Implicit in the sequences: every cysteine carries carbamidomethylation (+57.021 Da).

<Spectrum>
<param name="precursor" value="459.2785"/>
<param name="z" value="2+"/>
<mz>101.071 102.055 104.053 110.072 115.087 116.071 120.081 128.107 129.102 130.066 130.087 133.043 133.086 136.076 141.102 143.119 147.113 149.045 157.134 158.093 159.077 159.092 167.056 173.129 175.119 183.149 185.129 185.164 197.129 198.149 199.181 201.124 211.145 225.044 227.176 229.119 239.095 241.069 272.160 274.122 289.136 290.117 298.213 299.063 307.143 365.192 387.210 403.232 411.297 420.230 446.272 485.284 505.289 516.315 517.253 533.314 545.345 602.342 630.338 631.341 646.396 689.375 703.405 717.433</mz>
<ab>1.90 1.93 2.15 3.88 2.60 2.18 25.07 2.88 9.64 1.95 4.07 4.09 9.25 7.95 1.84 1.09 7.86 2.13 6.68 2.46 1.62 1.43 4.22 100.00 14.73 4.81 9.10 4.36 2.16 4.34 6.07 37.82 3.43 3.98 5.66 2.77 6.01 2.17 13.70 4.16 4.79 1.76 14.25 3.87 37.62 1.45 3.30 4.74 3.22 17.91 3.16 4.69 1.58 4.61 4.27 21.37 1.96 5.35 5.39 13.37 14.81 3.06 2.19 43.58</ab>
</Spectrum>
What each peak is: y1 +K 147.113, y2 +C 307.143, y3 +L 420.230, y4 +L 533.314, y5 +L 646.396, y6 +A 717.433, b2 +SL 201.124, b3 +A 272.160, y1-18 129.102, y1-17 130.087, y2-18 289.136, y2-17 290.117, a2 173.129, int LA-28 157.134, int LA 185.129, int LL-28 199.181, int LL 227.176, int LC 274.122, int LAL 298.213, int LALL 411.297, C(cam) immonium 133.043
Proposed sequence: SLALLLCK (confidence 99%)
Explained intensity: 66%
Backbone bonds with an ion: 6 of 7
From protein: Leucine-rich repeat protein (LRRP) (Tb05.3C6.260, Q582D8)
Position in protein: 292-299
Taxon: Trypanosoma brucei
Measured neutral mass: 916.542 Da
Order not shown by the fragments: S1-L2

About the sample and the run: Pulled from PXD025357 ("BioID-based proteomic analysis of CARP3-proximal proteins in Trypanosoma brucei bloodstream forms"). The sample under study is from Trypanosoma brucei. Conditions of this sample: material: cells; time: bloodstream form. The sample was digested using trypsin. Tandem mass spectra were obtained on Q Exactive. Charge deconvolution was applied to those fragments whose charge was readable.